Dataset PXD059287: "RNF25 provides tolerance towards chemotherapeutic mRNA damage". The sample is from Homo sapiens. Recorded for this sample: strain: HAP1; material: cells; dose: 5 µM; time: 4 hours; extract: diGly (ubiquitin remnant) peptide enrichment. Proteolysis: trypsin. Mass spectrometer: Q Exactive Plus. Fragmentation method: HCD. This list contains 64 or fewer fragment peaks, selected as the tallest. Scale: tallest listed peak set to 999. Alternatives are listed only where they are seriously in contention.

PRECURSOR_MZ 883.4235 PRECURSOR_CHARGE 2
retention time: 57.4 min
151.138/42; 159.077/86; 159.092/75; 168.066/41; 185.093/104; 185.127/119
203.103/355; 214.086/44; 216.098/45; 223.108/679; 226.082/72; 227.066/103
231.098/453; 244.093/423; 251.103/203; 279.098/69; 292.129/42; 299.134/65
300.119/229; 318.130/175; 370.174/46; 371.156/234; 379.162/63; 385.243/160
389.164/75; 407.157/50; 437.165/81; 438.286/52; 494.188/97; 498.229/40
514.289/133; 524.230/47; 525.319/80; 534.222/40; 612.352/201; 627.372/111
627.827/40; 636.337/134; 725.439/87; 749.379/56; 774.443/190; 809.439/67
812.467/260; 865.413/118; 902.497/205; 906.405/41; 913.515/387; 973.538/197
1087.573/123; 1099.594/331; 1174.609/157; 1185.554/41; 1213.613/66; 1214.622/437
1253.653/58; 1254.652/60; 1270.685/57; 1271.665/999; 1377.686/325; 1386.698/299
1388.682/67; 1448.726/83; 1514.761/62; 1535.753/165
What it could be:
1. TESAYDWTSLSSSSIK(+4.03) [almost certain]
Elemental formula: C76H112[2H]4N18O30; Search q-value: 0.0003; Measured neutral mass: 1764.832 Da; Order taken from the database: T1-E2, S13-I15
Peak labels:
151.138/42 y1; 159.077/86 internal-SA; 159.092/75 immonium W; 168.066/41 ?; 185.093/104 ?; 185.127/119 ?
203.103/355 a2; 214.086/44 ?; 216.098/45 ?; 223.108/679 ?; 226.082/72 ?; 227.066/103 ?
231.098/453 b2; 244.093/423 ?; 251.103/203 internal-YD-CO; 279.098/69 internal-YD; 292.129/42 ?; 299.134/65 ?
300.119/229 b3-H2O; 318.130/175 b3; 370.174/46 ?; 371.156/234 b4-H2O; 379.162/63 ?; 385.243/160 ?
389.164/75 b4; 407.157/50 ?; 437.165/81 internal-SAYD; 438.286/52 y4; 494.188/97 ?; 498.229/40 ?
514.289/133 ?; 524.230/47 ?; 525.319/80 y5; 534.222/40 b5-H2O; 612.352/201 y6; 627.372/111 ?
627.827/40 ?; 636.337/134 ?; 725.439/87 y7; 749.379/56 ?; 774.443/190 ?; 809.439/67 ?
812.467/260 y8; 865.413/118 ?; 902.497/205 ?; 906.405/41 ?; 913.515/387 y9; 973.538/197 ?
1087.573/123 ?; 1099.594/331 y10; 1174.609/157 ?; 1185.554/41 ?; 1213.613/66 ?; 1214.622/437 y11
1253.653/58 ?; 1254.652/60 ?; 1270.685/57 ?; 1271.665/999 ?; 1377.686/325 y12; 1386.698/299 ?
1388.682/67 ?; 1448.726/83 y13; 1514.761/62 ?; 1535.753/165 y14